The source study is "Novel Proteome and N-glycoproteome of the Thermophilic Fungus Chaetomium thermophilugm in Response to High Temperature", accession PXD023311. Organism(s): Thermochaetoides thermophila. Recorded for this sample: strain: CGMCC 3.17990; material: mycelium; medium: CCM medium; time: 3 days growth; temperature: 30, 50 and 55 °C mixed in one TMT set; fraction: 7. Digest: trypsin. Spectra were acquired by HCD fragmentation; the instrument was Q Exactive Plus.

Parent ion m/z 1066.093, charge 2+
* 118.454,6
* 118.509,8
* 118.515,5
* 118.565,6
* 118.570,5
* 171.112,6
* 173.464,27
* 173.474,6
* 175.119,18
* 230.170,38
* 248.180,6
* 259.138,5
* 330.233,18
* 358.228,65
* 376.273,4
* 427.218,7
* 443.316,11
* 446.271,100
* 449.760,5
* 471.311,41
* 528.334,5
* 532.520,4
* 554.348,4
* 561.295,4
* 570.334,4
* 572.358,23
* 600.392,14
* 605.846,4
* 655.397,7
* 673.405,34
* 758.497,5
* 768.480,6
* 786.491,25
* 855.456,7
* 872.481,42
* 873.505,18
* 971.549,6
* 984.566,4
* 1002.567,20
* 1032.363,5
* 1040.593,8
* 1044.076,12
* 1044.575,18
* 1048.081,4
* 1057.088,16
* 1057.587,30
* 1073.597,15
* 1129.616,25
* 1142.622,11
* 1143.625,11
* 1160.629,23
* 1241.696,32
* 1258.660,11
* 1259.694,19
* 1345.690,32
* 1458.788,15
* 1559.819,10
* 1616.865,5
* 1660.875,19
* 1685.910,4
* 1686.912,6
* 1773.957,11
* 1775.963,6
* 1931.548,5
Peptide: (tmt)-QITTLSEASVPTLDGITR
Certainty: almost certain
Not ruled out: n/a
PTMs: a TMT 6/10/11-plex tag on the N-terminus
Molecular formula: C89[13C]4H160N23[15N]O32
Backbone bonds with an ion: 13 of 17
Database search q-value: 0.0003
Taxon: Chaetomium thermophilum
Neutral mass: 2130.171 Da
Fragment assignments: GI internal at 171.112, y1 at 175.119, whole tag at 230.170, y2-NH3 at 259.138, a1 at 330.233, b1 at 358.228, PTLD internal at 427.218, a2 at 443.316, y4 at 446.271, b2 at 471.311, b3-H2O at 554.348, y5 at 561.295, b3 at 572.358, b4-H2O at 655.397, b4 at 673.405, a5 at 758.497, b5-H2O at 768.480, b5 at 786.491, y8-NH3 at 855.456, y8 at 872.481, y9 at 971.549, b7 at 1002.567, precursor-H2O^2 at 1057.088, precursor-H2O^2 isotope at 1057.587, b8 at 1073.597, y11 at 1129.616, b9-H2O at 1142.622, b9-H2O isotope at 1143.625, b9 at 1160.629, b10-H2O at 1241.696, y12 at 1258.660, b10 at 1259.694, y13 at 1345.690, y14 at 1458.788, y15 at 1559.819, y16 at 1660.875, b14 at 1685.910, b14 isotope at 1686.912, y17 at 1773.957